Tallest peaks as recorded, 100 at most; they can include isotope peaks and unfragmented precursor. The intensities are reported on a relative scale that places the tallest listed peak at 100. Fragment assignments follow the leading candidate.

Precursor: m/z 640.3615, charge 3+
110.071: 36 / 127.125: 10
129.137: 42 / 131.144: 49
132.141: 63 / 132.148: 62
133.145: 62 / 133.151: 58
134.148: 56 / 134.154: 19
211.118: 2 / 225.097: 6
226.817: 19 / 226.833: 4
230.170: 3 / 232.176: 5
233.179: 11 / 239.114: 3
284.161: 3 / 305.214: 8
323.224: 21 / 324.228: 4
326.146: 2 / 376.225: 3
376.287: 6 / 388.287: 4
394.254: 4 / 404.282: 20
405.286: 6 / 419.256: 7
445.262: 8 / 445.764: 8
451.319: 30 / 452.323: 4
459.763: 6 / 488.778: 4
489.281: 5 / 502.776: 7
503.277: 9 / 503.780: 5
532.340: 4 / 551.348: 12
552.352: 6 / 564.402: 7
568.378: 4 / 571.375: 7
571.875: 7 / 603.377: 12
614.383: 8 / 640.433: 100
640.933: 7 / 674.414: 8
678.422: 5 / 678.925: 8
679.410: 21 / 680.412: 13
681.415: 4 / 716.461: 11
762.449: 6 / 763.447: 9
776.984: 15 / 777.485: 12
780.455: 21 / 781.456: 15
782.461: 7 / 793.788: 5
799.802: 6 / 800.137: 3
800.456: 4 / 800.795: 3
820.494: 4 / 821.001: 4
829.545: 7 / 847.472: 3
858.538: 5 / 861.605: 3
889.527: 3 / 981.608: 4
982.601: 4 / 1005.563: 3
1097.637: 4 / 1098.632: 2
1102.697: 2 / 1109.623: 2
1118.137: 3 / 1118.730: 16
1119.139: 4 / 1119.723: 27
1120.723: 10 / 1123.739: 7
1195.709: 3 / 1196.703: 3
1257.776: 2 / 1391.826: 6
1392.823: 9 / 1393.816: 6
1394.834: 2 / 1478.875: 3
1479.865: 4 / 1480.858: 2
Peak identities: 451.319 y1 +K(tmtpro) | 614.383 y2 +Y | 376.225 y3^2+ +H | 603.377 b3 +(tmtpro)-ALN | 674.414 b4 +A | 858.538 b6 +LA | 1005.563 b7 +M(ox) | 110.071 imm H | 305.214 tag ion | 127.125 tag reporter | 129.137 tag reporter | 131.144 tag reporter | 132.141 tag reporter | 132.148 tag reporter | 133.145 tag reporter | 133.151 tag reporter | 134.148 tag reporter | 134.154 tag reporter | 452.323 y1 isotope
Interpretation: (tmtpro)-ALNALAM(ox)YHYK(tmtpro)
Certainty: high, 99%
Formula: C76[13C]14H141N17[15N]4O22S
Theoretical neutral mass: 1918.0632 Da
Explained intensity: 45%
Protein's organism: Bdellovibrio bacteriovorus

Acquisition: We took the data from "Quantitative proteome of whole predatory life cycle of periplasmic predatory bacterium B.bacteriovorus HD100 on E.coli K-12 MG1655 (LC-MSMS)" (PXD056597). Source species: Bdellovibrio bacteriovorus HD100. Enzyme: trypsin. Spectrometer: Orbitrap Fusion Lumos.